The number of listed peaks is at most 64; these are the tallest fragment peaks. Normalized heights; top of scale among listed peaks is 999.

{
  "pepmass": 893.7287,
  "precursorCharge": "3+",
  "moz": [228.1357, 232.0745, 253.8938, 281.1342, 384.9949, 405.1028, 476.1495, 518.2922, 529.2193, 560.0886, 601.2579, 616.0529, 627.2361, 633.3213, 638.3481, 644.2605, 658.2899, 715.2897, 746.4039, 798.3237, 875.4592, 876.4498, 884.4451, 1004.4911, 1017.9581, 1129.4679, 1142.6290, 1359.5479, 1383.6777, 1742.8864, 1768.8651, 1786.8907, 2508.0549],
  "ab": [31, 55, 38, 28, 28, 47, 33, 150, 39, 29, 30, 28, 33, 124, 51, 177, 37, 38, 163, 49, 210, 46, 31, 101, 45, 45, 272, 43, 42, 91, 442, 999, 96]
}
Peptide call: AVAC(+57.02)EDPEKEDDTTNEELDTLER [90%]
Formula: C107H171N29O49S
Error: +5.3 ppm
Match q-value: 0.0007
Source protein: Uncharacterized protein (NEMVEDRAFT_v1g242829, A7S4P3)
Residues: 536-558
Species: Nematostella vectensis
Precursor neutral mass: 2678.164 Da
Order not fixed by the main ion series: A1-E10, T13-N15, T20-R23
What each peak is: 518.2922 (y4) | 633.3213 (y5) | 746.4039 (y6) | 875.4592 (y7) | 1004.4911 (y8) | 1129.4679 (b10) | 1359.5479 (b12)

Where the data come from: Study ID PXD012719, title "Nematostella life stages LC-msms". Origin (species): Nematostella vectensis. The peptides come from proteins digested with trypsin. The peptides were measured on Q Exactive. These are deconvoluted peaks, so an ion of higher charge, the precursor included, can appear at its 1+ m/z.